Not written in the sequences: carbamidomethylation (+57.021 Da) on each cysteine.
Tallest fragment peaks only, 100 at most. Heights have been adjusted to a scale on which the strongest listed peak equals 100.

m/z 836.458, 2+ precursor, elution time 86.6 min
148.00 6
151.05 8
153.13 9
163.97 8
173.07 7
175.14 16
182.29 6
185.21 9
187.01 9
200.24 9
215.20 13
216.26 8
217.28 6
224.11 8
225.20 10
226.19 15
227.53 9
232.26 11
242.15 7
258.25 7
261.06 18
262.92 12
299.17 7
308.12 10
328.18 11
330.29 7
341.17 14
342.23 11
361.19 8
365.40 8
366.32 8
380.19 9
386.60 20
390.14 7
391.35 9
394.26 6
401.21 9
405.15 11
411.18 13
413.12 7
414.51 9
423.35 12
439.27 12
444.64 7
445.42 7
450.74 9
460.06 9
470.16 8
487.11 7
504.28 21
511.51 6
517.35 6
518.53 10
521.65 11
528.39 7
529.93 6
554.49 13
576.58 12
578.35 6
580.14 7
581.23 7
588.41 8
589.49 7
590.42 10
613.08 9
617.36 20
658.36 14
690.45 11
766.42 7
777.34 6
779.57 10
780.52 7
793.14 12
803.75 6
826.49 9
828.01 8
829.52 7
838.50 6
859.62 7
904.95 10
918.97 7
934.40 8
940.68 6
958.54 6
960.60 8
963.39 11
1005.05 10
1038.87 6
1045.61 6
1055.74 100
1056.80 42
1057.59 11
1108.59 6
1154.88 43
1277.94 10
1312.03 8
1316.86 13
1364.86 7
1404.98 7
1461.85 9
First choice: LPGSYVPVSANLLEGR
Conf.: 98%
Mods: none | Theoretical neutral mass: 1670.8992 Da | Share of listed intensity explained: 29% | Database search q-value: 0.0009 | Protein match: Uncharacterized protein (DR_1447, Q9RUE0) | Residues: 52-67 | Species: Deinococcus radiodurans | Observed mass: 1670.901 Da | Stretches of unproven order: L1-P2, S4-Y5, S9-L13
Ion assignments: 175.14 y(1), 215.20 y(2)-17, 232.26 y(2), 361.19 y(3), 518.53 b(5), 528.39 y(10)^2, 617.36 b(6), 859.62 y(8), 940.68 y(9)-18, 958.54 y(9), 1055.74 y(10), 1056.80 y(10) isotope, 1154.88 y(11), 1312.03 b(13), 1404.98 y(13), 1461.85 y(14)

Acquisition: The sample analysed here came from Deinococcus radiodurans R1 = ATCC 13939 = DSM 20539. The protease used was trypsin. Precursor fragmentation: HCD. Fragment m/z values are accurate only to about 0.5.